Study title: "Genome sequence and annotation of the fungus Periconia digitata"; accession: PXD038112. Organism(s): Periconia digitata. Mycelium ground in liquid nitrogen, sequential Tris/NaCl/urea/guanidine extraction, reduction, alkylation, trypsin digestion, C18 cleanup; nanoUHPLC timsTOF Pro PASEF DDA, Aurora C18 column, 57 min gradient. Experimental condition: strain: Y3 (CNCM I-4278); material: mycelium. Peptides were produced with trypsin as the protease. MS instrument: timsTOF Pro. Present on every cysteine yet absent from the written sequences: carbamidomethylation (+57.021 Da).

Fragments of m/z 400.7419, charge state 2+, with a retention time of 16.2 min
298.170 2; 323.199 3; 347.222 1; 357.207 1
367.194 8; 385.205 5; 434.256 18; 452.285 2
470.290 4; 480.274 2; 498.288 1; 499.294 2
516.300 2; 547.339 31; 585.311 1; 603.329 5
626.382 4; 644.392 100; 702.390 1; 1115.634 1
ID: GVPLSSIK [99%]
PTMs: none; Error: -13.9 ppm; Intensity explained: 82%; Backbone bonds with an ion: 4 of 7; Taxon: Periconia digitata; Observed mass: 799.469 Da
Peak assignments:
* 347.222 = y3
* 385.205 = int. PLSS
* 434.256 = y4
* 547.339 = y5
* 626.382 = y6-H2O
* 644.392 = y6